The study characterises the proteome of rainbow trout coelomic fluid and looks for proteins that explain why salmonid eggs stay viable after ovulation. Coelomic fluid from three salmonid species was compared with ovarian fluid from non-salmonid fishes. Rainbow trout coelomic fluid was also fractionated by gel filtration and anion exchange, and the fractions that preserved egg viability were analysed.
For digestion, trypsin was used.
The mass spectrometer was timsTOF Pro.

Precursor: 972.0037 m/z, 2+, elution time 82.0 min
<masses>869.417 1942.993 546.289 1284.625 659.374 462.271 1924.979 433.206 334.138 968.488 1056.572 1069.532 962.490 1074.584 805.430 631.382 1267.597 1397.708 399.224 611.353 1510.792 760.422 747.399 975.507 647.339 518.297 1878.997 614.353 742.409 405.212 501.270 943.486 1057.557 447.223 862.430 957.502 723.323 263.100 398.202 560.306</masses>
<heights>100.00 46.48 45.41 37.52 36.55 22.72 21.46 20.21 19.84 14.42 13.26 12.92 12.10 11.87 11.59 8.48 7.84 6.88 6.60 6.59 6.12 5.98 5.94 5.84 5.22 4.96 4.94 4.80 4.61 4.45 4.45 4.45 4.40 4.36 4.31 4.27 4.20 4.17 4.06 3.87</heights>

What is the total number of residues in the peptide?
Length: 17 residues.

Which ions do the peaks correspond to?
y_4 (462.271), y_7 (869.417), y_8 (968.488), y_9 (1069.532), y_11 (1284.625), y_12 (1397.708), y_13 (1510.792), y_14 2+ (805.430), b_2 (263.100), b_3 (334.138), b_4 (433.206), b_5 (546.289), b_6 (659.374), b_7 (760.422), b_9 (975.507), b_10 (1074.584), y_11-NH3 (1267.597), b_7-H2O (742.409), b_9-H2O (957.502), b_10-H2O (1056.572), b_10-NH3 (1057.557), a_4 (405.212), a_5 (518.297), a_6 (631.382), prec (1942.993), DAVL internal (399.224)

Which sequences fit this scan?
FDAVLITNTVPM[Oxidation]YPAFK - 0.99

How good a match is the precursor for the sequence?
The computed m/z is 972.0028; the error is therefore +0.9 ppm.

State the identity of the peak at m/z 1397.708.
m/z 1397.708 is assigned as y_12, that is, the last 12 residues (ITNTVPMYPAFK), charge 1+.

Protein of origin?
Ectonucleotide pyrophosphatase/phosphodiesterase 2 (enpp2, A0A8C7RPN8, Oncorhynchus mykiss), residues 688 to 704 (not unique: other genes encoding it, 3).

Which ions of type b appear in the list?
b2, b3, b4, b5, b6, b7, b9 and b10.